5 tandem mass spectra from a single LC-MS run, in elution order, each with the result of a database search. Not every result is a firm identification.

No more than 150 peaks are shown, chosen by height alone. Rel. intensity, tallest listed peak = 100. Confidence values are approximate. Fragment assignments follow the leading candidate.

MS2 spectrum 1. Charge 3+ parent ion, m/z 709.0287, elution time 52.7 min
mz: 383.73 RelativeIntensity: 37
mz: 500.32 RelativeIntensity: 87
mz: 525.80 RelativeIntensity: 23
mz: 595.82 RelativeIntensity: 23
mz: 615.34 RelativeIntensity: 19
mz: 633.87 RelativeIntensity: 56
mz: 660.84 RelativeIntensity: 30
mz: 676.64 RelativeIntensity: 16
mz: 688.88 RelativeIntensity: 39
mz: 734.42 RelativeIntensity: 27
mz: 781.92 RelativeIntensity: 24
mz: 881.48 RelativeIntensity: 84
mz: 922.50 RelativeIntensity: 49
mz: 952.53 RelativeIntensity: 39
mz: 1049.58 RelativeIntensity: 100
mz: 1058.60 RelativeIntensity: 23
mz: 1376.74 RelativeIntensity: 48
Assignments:
y4	500.32
y6	734.42
y7	881.48
y8	952.53
y9	1049.58
y11-NH3^2	595.82
y15-NH3^2	781.92
y18-NH3^2	922.50
Proposed sequence: PS(ph)PAISVSVSAPAFYAPQKK (0.45); PSPAIS(ph)VSVSAPAFYAPQKK (0.15); PSPAISVS(ph)VSAPAFYAPQKK (0.15); PSPAISVSVS(ph)APAFYAPQKK (0.15)
The peaks do not settle the modification site.
Source protein: Zyxin (ZYX, Q15942)

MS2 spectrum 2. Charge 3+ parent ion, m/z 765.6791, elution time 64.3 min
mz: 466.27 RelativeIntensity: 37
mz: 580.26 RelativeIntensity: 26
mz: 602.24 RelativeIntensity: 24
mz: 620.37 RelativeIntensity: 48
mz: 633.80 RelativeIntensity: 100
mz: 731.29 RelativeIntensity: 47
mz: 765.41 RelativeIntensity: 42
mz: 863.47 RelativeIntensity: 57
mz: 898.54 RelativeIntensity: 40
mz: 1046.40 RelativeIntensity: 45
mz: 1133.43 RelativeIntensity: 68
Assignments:
y8	898.54
b5	602.24
b6	731.29
b8	1046.40
b9	1133.43
int PPKPTV	620.37
Proposed sequence: DKDDQEWESPS(ph)PPKPTVFI (0.90)
PTMs: phosphorylation on S11 | Calculated monoisotopic mass: 2294.0144 Da | Source protein: Death-associated protein 1 (DAP, P51397) | Termini: one end was not made by the enzyme

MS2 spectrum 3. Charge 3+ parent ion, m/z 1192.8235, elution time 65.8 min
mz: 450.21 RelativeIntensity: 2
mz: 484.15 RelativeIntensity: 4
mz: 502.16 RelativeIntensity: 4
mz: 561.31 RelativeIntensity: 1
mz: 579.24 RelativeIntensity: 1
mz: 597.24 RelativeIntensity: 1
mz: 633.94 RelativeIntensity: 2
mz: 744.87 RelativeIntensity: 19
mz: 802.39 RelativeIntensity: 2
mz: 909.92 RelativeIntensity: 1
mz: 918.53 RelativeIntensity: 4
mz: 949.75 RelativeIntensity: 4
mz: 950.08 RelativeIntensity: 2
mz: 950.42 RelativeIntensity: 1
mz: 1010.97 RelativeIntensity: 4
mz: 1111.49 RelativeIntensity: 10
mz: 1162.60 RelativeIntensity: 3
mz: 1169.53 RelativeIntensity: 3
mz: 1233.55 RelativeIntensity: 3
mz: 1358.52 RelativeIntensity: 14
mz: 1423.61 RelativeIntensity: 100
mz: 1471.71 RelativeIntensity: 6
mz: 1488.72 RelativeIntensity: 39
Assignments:
y7	918.53
y9	1162.60
y12	1488.72
y12^2	744.87
y13^2	802.39
y19^2	1111.49
y21^2	1233.55
y12-NH3	1471.71
y25-H3PO4^2	1423.61
Proposed sequence: DSTESIPVS(ph)DEDSDAMVDDPNDEDFVPFRPR (0.50); DSTES(ph)IPVSDEDSDAMVDDPNDEDFVPFRPR (0.05); another sequence or form (0.45)
The peaks do not settle the modification site.

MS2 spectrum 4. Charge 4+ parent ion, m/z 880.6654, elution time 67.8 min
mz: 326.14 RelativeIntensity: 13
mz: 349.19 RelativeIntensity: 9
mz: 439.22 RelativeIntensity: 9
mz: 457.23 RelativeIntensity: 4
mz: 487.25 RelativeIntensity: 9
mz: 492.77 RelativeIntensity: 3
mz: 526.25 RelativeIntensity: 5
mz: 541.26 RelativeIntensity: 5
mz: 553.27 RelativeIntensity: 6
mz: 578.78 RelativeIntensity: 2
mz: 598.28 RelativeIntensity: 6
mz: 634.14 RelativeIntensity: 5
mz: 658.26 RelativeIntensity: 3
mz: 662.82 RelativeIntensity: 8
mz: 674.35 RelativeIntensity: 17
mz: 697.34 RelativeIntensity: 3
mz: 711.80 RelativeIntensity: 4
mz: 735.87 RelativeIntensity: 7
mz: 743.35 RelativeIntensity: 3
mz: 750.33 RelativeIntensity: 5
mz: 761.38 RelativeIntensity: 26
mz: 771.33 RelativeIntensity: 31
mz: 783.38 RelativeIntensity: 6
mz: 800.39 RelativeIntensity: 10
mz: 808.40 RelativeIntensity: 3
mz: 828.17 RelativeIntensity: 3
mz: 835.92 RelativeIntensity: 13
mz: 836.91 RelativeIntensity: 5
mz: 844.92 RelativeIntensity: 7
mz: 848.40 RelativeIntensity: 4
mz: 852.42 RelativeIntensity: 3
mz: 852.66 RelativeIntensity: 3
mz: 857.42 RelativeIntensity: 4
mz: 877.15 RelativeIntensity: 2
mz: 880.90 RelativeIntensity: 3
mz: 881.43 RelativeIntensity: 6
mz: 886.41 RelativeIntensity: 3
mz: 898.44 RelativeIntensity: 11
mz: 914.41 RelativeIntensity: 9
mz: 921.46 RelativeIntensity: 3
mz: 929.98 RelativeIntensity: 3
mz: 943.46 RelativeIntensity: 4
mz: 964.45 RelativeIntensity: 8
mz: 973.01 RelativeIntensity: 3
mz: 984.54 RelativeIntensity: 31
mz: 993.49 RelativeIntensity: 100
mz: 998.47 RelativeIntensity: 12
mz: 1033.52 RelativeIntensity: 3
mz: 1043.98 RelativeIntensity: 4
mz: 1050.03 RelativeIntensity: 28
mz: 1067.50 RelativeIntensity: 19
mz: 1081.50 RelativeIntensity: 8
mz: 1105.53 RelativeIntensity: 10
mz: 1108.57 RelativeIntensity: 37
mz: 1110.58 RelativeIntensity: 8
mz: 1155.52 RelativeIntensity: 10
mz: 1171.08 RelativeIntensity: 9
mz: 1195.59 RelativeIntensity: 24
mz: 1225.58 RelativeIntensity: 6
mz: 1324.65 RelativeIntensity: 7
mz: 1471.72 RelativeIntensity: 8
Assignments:
y3	349.19
y6	674.35
y7	761.38
y8	898.44
y10	1108.57
y11	1195.59
y13^2	735.87
y14^2	800.39
y15^2	835.92
b7-H3PO4	658.26
b8-H3PO4	771.33
b11-H3PO4	1081.50
b12-H3PO4^2	598.28
Proposed sequence: SSHYGGS(ph)LPNVNQIGSGLAEFQSPLHSPLDSSR as its M+1 isotope (0.35); S(ph)SHYGGSLPNVNQIGSGLAEFQSPLHSPLDSSR as its M+1 isotope (0.30); SS(ph)HYGGSLPNVNQIGSGLAEFQSPLHSPLDSSR as its M+1 isotope (0.20); another sequence or form (0.15)
The peaks do not settle the modification site.
Source protein: CREB-regulated transcription coactivator 2 (CRTC2, Q53ET0)

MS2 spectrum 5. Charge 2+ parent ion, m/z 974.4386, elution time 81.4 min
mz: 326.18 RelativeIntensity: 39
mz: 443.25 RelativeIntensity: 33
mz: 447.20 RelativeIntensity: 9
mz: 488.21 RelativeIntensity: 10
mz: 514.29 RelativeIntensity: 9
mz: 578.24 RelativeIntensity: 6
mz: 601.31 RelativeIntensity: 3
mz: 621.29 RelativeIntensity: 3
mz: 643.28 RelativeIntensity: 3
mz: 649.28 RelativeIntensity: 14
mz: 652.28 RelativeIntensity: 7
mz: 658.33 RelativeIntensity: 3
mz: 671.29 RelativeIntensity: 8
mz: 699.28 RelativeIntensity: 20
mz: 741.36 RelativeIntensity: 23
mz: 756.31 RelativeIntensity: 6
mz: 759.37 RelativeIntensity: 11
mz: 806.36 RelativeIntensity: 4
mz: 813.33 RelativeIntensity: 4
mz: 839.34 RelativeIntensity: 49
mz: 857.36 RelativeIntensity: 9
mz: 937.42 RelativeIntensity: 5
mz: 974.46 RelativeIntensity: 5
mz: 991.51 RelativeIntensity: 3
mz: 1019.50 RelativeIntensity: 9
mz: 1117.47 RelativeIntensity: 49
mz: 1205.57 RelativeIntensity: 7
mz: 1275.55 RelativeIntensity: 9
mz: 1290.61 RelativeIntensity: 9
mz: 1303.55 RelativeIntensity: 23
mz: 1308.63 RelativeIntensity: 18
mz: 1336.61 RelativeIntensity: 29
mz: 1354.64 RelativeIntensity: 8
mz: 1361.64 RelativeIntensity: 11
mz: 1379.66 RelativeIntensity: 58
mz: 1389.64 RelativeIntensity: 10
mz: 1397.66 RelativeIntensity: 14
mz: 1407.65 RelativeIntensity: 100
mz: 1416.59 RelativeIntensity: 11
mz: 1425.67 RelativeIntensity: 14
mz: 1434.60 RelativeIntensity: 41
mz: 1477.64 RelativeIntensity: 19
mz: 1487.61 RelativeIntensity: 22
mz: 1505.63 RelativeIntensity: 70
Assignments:
y4	443.25
y5	514.29
b5	699.28
b6	756.31
b7	857.36
b9	1117.47
b10	1303.55
b10^2	652.28
b11	1434.60
b12	1505.63
b5-H3PO4	601.31
b6-H3PO4	658.33
b7-H3PO4	759.37
b7-H2O	839.34
b9-H3PO4	1019.50
b10-H3PO4	1205.57
b10-H2O^2	643.28
b11-H3PO4	1336.61
b11-H2O	1416.59
b12-H3PO4	1407.65
b12-H2O	1487.61
a5	671.29
a12	1477.64
int PYW	447.20
int PYWMA	649.28
Proposed sequence: RDS(ph)FIGTPYWMAPEVV (0.90)
PTMs: phosphorylation on S3 | Calculated monoisotopic mass: 1946.8638 Da | Termini: one end was not made by the enzyme

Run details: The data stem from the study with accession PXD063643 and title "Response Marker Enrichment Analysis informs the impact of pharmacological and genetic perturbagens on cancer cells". The sample originates from Homo sapiens. Experimental condition: strain: HL-60; material: acute myeloid leukaemia cell line cells; health: acute myeloid leukaemia; extract: phosphopeptide enrichment (TiO2). Enzymatic digestion was performed using trypsin. Spectra were acquired on Q Exactive.